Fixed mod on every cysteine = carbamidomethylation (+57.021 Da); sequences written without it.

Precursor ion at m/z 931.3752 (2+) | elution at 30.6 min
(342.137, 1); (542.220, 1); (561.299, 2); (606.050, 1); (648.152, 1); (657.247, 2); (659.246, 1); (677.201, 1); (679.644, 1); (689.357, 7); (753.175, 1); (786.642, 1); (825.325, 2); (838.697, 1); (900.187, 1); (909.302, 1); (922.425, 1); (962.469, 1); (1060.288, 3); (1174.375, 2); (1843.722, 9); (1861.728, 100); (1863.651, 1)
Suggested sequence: DPEEADY(+79.97)CIQTLDGR (0.90)
Modifications: phosphorylation on Y7 | Elemental formula: C73H113N20O33PS | Theoretical neutral mass: 1860.7237 Da | Precursor error: +6.5 ppm | Intensity explained: 82% | Backbone bonds with an ion: 7 of 14 | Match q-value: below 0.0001 | Protein match: 17S U2 SnRNP complex component HTATSF1 (HTATSF1, O43719) | Protein positions: 321-335 | Species: Homo sapiens | Measured neutral mass: 1860.736 Da | Stretches of unproven order: D1-P2, E3-A5, T11-R15
Peak assignments:
(342.137, 1) [?]; (542.220, 1) [b5]; (561.299, 2) [y5]; (606.050, 1) [?]; (648.152, 1) [?]; (657.247, 2) [b6]; (659.246, 1) [?]; (677.201, 1) [?]; (679.644, 1) [?]; (689.357, 7) [y6]; (753.175, 1) [?]; (786.642, 1) [?]; (825.325, 2) [y13(2+)]; (838.697, 1) [?]; (900.187, 1) [?]; (909.302, 1) [?]; (922.425, 1) [?]; (962.469, 1) [y8]; (1060.288, 3) [b8]; (1174.375, 2) [?]; (1843.722, 9) [?]; (1861.728, 100) [parent]; (1863.651, 1) [?]

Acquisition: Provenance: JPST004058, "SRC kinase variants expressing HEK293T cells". Species sampled: Homo sapiens. The peptides come from proteins digested with trypsin.